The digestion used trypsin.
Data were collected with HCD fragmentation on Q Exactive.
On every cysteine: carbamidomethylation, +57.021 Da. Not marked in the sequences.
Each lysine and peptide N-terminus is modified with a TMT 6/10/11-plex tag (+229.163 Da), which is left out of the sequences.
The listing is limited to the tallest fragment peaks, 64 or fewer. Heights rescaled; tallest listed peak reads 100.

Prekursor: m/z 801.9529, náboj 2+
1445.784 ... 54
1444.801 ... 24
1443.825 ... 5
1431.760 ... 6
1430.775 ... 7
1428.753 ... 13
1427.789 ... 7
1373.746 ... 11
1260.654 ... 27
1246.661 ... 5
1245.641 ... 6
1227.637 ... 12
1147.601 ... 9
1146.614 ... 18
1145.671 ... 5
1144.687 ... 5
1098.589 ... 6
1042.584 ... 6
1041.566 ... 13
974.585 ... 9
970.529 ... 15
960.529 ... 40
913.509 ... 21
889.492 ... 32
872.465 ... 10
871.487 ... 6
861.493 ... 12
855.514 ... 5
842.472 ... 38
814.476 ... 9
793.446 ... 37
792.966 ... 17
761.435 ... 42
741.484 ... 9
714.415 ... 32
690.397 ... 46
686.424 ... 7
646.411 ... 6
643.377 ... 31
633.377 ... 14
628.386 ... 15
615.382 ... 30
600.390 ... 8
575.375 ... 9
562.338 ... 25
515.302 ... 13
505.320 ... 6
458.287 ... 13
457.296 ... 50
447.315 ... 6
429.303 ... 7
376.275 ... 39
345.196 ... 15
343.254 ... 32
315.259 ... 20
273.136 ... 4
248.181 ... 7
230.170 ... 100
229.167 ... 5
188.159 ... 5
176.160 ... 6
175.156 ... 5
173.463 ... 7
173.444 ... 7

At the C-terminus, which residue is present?
Lysine, i.e. K.

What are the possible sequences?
{"LNWAQAGAGEK": "99%"}

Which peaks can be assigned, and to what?
y1: 376.275
y2: 505.320
y3: 562.338
y4: 633.377
y5: 690.397
y6: 761.435
y7: 889.492
y8: 960.529
y9: 1146.614
y10: 1260.654
b1: 343.254
b2: 457.296
b3: 643.377
b4: 714.415
b5: 842.472
b6: 913.509
b7: 970.529
b8: 1041.566
b9: 1098.589
b10: 1227.637
y7-H2O: 871.487
y7-NH3: 872.465
a1: 315.259
a2: 429.303
a3: 615.382
a5: 814.476
precursor-NH3(2+): 793.446
cleaved tag: 230.170